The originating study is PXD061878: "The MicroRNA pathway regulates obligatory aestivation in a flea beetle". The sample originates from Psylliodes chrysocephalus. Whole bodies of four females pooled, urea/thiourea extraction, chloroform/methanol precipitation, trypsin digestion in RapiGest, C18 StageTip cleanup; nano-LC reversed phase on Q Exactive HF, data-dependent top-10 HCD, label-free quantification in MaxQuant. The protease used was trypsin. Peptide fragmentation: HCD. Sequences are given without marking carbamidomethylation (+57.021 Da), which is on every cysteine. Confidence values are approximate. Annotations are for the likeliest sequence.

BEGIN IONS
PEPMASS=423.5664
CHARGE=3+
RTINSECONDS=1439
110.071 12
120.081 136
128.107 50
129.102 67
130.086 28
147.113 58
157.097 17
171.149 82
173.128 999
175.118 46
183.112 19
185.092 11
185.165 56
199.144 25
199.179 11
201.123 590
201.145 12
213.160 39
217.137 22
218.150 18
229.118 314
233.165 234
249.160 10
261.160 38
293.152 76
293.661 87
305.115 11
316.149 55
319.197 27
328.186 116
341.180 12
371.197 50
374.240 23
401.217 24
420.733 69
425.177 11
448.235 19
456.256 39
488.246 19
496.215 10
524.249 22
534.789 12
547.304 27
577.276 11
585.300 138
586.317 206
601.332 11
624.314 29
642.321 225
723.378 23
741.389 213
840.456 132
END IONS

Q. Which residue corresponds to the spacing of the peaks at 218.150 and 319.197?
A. The difference is 101.047, which corresponds to threonine (T), residue mass 101.048.

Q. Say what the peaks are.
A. 147.113 y_1 +K, 218.150 y_2 +A, 319.197 y_3 +T, 456.256 y_4 +H, 585.300 y_5 +E, 293.152 y_5(2+), 642.321 y_6 +G, 741.389 y_7 +V, 371.197 y_7(2+), 840.456 y_8 +V, 420.733 y_8(2+), 534.789 y_10(2+) +DI, 201.123 b_2 +SI, 316.149 b_3 +D, 129.102 y_1-18, 130.086 y_1-17, 624.314 y_6-18, 723.378 y_7-18, 183.112 b_2-18, 173.128 a_2, 157.097 internal-VG, 171.149 internal-VV-28, 185.165 internal-IV-28, 199.144 internal-VV, 213.160 internal-IV, 229.118 internal-ID, 328.186 internal-DIV, 425.177 internal-GEHT, 110.071 imm H

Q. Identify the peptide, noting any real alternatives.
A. SIDIVVGEHTAK - 0.99

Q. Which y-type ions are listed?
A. y1, y2, y3, y4, y5, y6, y7, y8 and y10.

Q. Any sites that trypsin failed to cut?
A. None present.

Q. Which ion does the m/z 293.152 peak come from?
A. Identity of m/z 293.152: y_5(2+) - the last 5 residues (EHTAK), charge 2+.